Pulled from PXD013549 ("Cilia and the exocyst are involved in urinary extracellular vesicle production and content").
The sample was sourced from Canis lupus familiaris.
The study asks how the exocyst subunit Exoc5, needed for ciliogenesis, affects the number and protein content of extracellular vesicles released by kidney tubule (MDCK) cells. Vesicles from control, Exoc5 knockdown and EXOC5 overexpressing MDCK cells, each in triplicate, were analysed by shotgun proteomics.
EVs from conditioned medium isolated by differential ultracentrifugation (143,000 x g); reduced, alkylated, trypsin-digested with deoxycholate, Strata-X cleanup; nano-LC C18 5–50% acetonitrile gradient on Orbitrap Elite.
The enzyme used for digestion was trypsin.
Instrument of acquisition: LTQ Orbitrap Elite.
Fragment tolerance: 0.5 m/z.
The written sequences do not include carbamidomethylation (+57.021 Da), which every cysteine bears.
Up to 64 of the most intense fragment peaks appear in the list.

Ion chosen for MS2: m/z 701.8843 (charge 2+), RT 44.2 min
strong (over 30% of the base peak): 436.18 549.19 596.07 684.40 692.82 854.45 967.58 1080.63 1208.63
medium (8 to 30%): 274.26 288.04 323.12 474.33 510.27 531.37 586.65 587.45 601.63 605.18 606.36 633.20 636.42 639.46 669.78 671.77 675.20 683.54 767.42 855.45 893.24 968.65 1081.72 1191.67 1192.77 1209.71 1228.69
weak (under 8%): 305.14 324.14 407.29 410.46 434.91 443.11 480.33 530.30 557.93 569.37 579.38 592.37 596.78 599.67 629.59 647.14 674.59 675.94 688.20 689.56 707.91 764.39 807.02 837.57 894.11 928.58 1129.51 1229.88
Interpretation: GHQLLSQEHVVR [0.99]
Modifications: none | Precursor mass error: +4.5 ppm | Explained intensity: 64% | Cleavages seen: 9 of 11 | Neutral mass: 1401.754 Da | Residues the ladder does not order: G1-H2, H9-V10
Ions assigned: 274.26 [y2]; 305.14 [b3-H2O]; 323.12 [b3]; 436.18 [b4]; 510.27 [y4]; 531.37 [b5-H2O]; 549.19 [b5]; 596.07 [y10-H2O^2]; 605.18 [y10^2]; 636.42 [b6]; 639.46 [y5]; 692.82 [parent-H2O^2]; 764.39 [b7]; 767.42 [y6]; 854.45 [y7]; 855.45 [y7 iso1]; 967.58 [y8]; 968.65 [y8 iso1]; 1080.63 [y9]; 1081.72 [y9 iso1]; 1129.51 [b10]; 1191.67 [y10-NH3]; 1192.77 [y10-NH3 iso1]; 1208.63 [y10]; 1209.71 [y10 iso1]; 1228.69 [b11]; 1229.88 [b11 iso1]